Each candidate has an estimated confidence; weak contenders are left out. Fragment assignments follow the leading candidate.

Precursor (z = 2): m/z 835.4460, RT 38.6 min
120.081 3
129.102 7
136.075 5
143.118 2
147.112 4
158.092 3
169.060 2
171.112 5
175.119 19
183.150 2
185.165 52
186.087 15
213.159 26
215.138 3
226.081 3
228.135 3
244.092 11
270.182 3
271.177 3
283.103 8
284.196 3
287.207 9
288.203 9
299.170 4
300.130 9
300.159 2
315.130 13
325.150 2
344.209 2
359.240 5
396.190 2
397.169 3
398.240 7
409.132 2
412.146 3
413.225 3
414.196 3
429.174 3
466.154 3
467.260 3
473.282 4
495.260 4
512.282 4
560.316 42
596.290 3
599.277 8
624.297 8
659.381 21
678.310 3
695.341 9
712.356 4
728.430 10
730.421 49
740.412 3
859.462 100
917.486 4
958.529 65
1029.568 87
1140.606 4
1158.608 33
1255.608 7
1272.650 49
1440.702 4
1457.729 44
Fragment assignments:
* 859.462 = y8
* 1029.568 = y10
* 958.529 = y9
* 185.165 = a2
* 1272.650 = y12
* 730.421 = y7
* 1457.729 = y14
* 560.316 = y5
* 1158.608 = y11
* 213.159 = b2
* 659.381 = y6
* 175.119 = y1
* 186.087 = int. GQ
* 315.130 = int. NEA
* 244.092 = int. NE
* 288.203 = y2
* 300.130 = int. GQN
* 695.341 = b7-NH3
* 624.297 = b6-NH3
* 398.240 = b4
* 171.112 = int. IG
* 359.240 = y3
* 512.282 = b5
* 473.282 = y4
* 712.356 = b7
* 299.170 = int. IGQ
* 1140.606 = y11-H2O
* 495.260 = b5-NH3
* 1440.702 = y14-NH3
* 226.081 = int. NE-H2O
* 414.196 = int. NEAV
* 270.182 = b3
* 429.174 = int. GQNE
* 158.092 = y1-NH3
* 271.177 = y2-NH3
* 143.118 = int. IG-CO
Best match: VIGQNEAVEAVSNAIR
Conf.: near certain
PTMs: none
Monoisotopic mass: 1668.8795 Da
Precursor mass error: -1.2 ppm
Backbone bonds with an ion: 14 of 15
Residues the ladder does not order: V1-I2

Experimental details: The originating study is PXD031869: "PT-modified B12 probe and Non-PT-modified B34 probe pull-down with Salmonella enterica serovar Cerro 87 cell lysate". Sample organism: Salmonella enterica subsp. enterica serovar Cerro. Sample conditions: strain: Cerro 87; material: cell lysate pull-down; medium: LB; treatment: PT-modified DNA probe B12 pull-down. Peptides were generated by digestion with trypsin. Measured on Q Exactive.